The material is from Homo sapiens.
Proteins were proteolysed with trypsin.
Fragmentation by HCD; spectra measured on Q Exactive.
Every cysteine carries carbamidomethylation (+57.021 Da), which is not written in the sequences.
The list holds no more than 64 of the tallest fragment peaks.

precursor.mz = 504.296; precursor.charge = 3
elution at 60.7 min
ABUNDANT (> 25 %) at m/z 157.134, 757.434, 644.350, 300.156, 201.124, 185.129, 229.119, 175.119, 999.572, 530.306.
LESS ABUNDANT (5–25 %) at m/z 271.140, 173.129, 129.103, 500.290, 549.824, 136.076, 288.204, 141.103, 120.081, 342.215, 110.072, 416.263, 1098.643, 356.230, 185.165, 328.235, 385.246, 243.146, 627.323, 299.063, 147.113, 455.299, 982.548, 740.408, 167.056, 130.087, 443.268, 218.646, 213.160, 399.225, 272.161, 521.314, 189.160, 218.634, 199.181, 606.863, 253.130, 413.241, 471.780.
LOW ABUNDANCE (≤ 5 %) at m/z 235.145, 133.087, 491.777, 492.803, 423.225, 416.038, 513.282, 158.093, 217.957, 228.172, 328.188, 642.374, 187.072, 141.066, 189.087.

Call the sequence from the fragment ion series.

For precursor m/z 504.296 and charge 3+: neutral mass 1509.866 Da.

With water plus a proton (19.018) as the starting point, the y ladder from the C-terminus reads:
y1 175.119: +156.101 = R
y2 288.204: +113.085 = L/I
y3 416.263: +128.059 = Q
y4 530.306: +114.043 = N
y5 644.350: +114.044 = N
y6 757.434: +113.084 = L/I
y(n) 999.572: +242.138 = perhaps E + L/I, or K + N (order unknown)
y(n) 1098.643: +99.071 = V
From: last y ion; to: whole peptide (MH+); difference: 412.23 = an unresolved gap

Stepping through the b ions from the N-terminus, beginning from a proton (1.007):
b2 185.129: +184.122 = perhaps A + L/I (order unknown)
b3 300.156: +115.027 = D
b4 413.241: +113.085 = L/I

So far the sequence reads (184.122 Da)DLV(242.138 Da)LNNQLR, with masses in place of the unread parts. Any L could be I.

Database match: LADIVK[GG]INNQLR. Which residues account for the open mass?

LA weighs 184.121, for the gap of 184.122.
K[GG] weighs 242.138, for the gap of 242.138.
The peptide's calculated mass is 1509.863 Da.

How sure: 0.99
Fragment ions:
175.119	y1
288.204	y2
416.263	y3
530.306	y4
644.350	y5
757.434	y6
999.572	y7
500.290	y7^2
1098.643	y8
549.824	y8^2
185.129	b2
300.156	b3
413.241	b4
158.093	y1-NH3
513.282	y4-NH3
627.323	y5-NH3
740.408	y6-NH3
982.548	y7-NH3
491.777	y7-NH3^2
157.134	a2
272.161	a3
385.246	a4
185.165	internal-IV-CO
187.072	internal-AD
201.124	internal-DI-CO
213.160	internal-IV
229.119	internal-DI
328.188	internal-DIV
328.235	internal-K[GG]I-CO
342.215	internal-VK[GG]
356.230	internal-K[GG]I
399.225	internal-ADIV
455.299	internal-IVK[GG]